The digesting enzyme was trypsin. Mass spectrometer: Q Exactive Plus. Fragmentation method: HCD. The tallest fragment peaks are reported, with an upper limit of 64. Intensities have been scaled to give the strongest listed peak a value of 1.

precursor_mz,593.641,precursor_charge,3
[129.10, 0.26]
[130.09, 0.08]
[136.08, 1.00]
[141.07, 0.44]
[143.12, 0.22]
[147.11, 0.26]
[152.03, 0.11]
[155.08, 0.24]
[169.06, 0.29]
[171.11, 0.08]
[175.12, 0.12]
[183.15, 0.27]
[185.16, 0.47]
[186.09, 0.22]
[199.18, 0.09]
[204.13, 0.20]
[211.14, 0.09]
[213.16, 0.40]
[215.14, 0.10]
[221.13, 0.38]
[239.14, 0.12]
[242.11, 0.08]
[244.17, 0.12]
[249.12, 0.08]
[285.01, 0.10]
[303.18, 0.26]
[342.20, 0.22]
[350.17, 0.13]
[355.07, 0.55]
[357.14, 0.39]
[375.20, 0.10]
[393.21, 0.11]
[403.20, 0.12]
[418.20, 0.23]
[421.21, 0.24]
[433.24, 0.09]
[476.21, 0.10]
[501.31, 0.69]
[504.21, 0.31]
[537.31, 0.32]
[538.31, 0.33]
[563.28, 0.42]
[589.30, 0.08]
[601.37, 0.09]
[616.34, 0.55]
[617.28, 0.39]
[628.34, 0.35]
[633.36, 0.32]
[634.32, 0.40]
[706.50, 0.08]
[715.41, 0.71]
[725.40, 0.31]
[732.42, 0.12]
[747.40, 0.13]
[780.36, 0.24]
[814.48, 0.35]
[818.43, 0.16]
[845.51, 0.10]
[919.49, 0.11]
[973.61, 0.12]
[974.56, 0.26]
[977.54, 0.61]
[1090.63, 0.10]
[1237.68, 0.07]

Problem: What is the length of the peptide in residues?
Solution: It has 16 residues.

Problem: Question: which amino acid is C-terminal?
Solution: It is lysine (K).

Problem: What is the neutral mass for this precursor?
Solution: 1777.901 Da [(m/z − 1.00728) × 3].

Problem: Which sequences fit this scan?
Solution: ANPGSDFIYVVDTRPK [very high, 99%]

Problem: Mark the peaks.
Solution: y1-H2O at 129.10; y1-NH3 at 130.09; imm Y at 136.08; y1 at 147.11; b2-NH3 at 169.06; b2 at 186.09; int. PGS at 242.11; y2 at 244.17; int. PGSD at 357.14; y4 at 501.31; int. PGSDF at 504.21; y5 at 616.34; y6 at 715.41; y7 at 814.48; y8 at 977.54; y9 at 1090.63; y10 at 1237.68

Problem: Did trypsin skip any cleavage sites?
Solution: Zero.

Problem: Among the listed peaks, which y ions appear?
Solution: y1, y2, y4, y5, y6, y7, y8, y9 and y10.